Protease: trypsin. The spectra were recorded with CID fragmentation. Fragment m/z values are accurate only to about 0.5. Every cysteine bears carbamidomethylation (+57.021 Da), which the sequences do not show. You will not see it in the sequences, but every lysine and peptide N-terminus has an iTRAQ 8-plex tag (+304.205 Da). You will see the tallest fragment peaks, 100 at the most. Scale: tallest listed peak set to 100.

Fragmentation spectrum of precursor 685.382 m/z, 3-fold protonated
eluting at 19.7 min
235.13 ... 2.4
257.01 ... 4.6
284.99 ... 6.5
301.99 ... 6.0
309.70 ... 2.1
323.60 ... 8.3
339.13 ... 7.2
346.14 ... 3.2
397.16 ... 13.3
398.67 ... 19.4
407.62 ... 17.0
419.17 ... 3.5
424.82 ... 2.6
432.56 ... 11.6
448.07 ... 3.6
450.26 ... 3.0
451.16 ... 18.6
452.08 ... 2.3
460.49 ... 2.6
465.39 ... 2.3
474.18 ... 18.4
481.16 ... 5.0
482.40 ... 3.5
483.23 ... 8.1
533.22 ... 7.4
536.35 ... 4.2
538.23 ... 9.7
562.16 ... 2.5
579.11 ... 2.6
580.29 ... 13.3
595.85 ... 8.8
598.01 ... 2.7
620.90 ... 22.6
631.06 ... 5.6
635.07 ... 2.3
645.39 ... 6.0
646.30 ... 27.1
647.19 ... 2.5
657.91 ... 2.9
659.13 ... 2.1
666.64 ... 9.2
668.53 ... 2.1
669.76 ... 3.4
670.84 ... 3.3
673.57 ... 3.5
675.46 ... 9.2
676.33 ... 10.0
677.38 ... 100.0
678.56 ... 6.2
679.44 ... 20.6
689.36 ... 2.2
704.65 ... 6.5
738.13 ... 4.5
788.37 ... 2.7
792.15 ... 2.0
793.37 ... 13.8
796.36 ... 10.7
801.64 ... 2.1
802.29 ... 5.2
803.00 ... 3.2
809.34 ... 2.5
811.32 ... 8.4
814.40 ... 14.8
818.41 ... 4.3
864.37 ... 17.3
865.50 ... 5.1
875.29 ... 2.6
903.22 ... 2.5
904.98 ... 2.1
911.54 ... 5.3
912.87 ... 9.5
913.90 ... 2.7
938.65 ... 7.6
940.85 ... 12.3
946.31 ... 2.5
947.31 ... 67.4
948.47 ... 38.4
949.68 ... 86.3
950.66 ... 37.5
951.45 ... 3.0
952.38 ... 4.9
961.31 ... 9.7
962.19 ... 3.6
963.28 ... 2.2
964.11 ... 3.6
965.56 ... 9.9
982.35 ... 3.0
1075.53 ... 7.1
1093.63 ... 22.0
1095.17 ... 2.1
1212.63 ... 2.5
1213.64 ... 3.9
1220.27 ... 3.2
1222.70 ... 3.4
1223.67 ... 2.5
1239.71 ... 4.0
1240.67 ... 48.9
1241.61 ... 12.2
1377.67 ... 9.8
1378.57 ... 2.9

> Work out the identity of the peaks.
323.60 → b3++
407.62 → y4++
419.17 → b1+
451.16 → y1+
452.08 → y1+ isotope
474.18 → b6-H2O++
483.23 → b6++
533.22 → b2+
538.23 → b7-H2O++
580.29 → y2+
595.85 → y7++
620.90 → b8++
646.30 → b3+
647.19 → b3+ isotope
677.38 → y3+
678.56 → y3+ isotope
679.44 → precursor-H2O+++
689.36 → b9++
793.37 → b4+
796.36 → y4-H2O+
814.40 → y4+
818.41 → y11++
864.37 → b5+
865.50 → b5+ isotope
965.56 → b6+
1075.53 → b7-H2O+
1093.63 → b7+
1240.67 → b8+
1241.61 → b8+ isotope
1377.67 → b9+
1378.57 → b9+ isotope

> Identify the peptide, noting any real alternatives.
1. NNIFATQFHPEK (99%)

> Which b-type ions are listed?
b1, b2, b3, b4, b5, b6, b7, b8 and b9.

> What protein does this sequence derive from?
Imidazole glycerol phosphate synthase hisHF (HIS7, P33734), residues 185 to 196.

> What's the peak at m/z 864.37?
That peak, m/z 864.37, is b5+: the first 5 residues (NNIFA), charge 1+.

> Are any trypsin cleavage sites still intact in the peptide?
It has none.